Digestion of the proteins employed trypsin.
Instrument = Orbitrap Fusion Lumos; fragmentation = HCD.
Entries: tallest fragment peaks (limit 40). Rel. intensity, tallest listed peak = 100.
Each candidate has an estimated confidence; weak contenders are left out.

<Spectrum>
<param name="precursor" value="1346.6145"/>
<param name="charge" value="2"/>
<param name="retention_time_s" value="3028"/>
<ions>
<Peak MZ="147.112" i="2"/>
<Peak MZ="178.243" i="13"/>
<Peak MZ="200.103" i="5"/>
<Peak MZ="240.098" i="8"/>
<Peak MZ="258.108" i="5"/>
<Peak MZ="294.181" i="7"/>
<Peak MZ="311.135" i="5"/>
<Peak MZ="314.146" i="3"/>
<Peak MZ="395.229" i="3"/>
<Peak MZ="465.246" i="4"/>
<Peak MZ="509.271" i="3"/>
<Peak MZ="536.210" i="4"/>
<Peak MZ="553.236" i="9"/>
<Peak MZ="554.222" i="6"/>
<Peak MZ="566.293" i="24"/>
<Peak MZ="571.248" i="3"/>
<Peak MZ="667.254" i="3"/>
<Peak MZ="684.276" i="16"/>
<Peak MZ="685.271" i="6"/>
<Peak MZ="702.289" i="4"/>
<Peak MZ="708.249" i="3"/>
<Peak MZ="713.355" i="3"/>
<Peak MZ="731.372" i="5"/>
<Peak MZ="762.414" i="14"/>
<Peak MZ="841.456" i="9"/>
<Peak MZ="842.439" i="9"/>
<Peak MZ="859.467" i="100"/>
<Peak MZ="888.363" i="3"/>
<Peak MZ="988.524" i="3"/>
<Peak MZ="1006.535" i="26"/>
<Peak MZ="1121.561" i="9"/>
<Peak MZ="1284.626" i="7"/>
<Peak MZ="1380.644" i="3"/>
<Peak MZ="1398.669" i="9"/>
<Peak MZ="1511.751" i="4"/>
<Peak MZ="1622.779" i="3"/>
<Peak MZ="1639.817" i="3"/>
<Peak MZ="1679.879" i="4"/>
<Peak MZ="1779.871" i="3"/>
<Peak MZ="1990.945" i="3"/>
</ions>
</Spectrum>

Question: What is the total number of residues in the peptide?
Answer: A total of 23 residues.

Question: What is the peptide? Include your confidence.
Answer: {"EQAQNMFGM(ox)QLNYDFPPVGNTFK": 0.99}

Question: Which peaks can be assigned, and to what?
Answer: {"y1": 147.112, "y2": 294.181, "y3": 395.229, "y4": 509.271, "y5": 566.293, "y7": 762.414, "y8": 859.467, "y9": 1006.535, "y10": 1121.561, "y11": 1284.626, "y12": 1398.669, "y13": 1511.751, "y14": 1639.817, "y17": 1990.945, "b2": 258.108, "b5": 571.248, "b6": 702.289, "y8-H2O": 841.456, "y8-NH3": 842.439, "y9-H2O": 988.524, "y14-NH3": 1622.779, "y16-CH4SO": 1779.871, "b2-H2O": 240.098, "b3-H2O": 311.135, "b5-H2O": 553.236, "b5-NH3": 554.222, "b6-H2O": 684.276, "b8-H2O": 888.363, "int QA": 200.103, "int AQN": 314.146, "int PPVGN": 465.246}

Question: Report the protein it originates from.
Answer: MBL fold hydrolase (CUB97_10375, A0A2M8M3L0), residues 95 to 117; it is shared, with other genes numbering 8.